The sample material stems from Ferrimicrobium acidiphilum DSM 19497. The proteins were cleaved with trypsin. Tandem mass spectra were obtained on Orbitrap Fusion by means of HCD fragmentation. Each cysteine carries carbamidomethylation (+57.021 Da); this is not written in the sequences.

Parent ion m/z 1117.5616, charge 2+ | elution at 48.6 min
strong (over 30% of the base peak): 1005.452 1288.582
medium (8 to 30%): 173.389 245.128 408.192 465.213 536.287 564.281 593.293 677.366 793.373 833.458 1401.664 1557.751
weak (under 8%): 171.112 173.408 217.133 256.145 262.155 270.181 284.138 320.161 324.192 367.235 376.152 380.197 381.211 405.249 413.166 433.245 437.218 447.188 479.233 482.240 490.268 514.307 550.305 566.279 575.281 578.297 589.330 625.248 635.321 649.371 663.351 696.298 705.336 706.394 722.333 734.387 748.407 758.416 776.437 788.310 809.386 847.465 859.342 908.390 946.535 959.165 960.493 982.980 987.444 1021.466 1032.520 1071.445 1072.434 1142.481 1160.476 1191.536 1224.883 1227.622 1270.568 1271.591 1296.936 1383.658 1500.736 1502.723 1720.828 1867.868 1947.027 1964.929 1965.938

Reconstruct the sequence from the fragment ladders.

Precursor: m/z 1117.5616; charge: 2+; neutral mass: 2233.109 Da.

y ladder from the C-terminus, baseline water + proton = 19.018:
y ion 381.211: +362.193 = residues not identified by this step
y ion 593.293: +212.082 = possibly D + P
y ion 722.333: +129.040 = E
y ion 793.373: +71.040 = A
y ion 908.390: +115.017 = D
y ion 1005.452: +97.062 = P
y ion 1191.536: +186.084 = W
y ion 1288.582: +97.046 = P
y ion 1401.664: +113.082 = L/I
y ion 1500.736: +99.072 = V
y ion 1557.751: +57.015 = G
y ion 1720.828: +163.077 = Y
Spacing between the final y ion and MH+: 513.29 = residues not identified by this step

b ladder from the N-terminus, baseline proton = 1.007:
b2 171.112: +170.105 = possibly A + V, or G + L/I
b3 270.181: +99.069 = V
b4 367.235: +97.054 = P
b5 514.307: +147.072 = F
b6 677.366: +163.059 = Y
b7 734.387: +57.021 = G
b8 833.458: +99.071 = V
b9 946.535: +113.077 = L/I

Reading, N- to C-terminus: <gap 170.105>VPFYGVLPWPDAE<gap 212.082><gap 362.193> (unresolved stretches are given as masses). Each L may be isoleucine.

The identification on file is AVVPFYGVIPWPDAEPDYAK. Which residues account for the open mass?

Gap 170.105 -> AV (170.106)
Gap 212.082 -> PD (212.080)
Gap 362.193 -> YAK (362.195)
The peptide's calculated mass is 2233.110 Da.

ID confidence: high, 99%
Peak annotations:
  171.112 b2
  217.133 internal PF-CO
  245.128 internal PF
  256.145 internal PW-CO
  270.181 b3
  284.138 internal PW
  320.161 internal YGV
  367.235 b4
  376.152 internal PDY
  381.211 y3
  408.192 internal PFY
  413.166 internal PDAE
  433.245 internal YGVI
  447.188 internal PDYA
  465.213 internal PFYG
  514.307 b5
  564.281 internal PFYGV
  575.281 y5-H2O
  593.293 y5
  625.248 internal PDAEPD
  649.371 a6
  677.366 b6
  696.298 internal PWPDAE
  706.394 a7
  722.333 y6
  734.387 b7
  793.373 y7
  833.458 b8
  908.390 y8
  946.535 b9
  982.980 y17++
  987.444 y9-H2O
  1005.452 y9
  1032.520 y18++
  1191.536 y10
  1270.568 y11-H2O
  1288.582 y11
  1383.658 y12-H2O
  1401.664 y12
  1500.736 y13
  1557.751 y14
  1720.828 y15
  1867.868 y16
  1964.929 y17
  1965.938 y17 M+1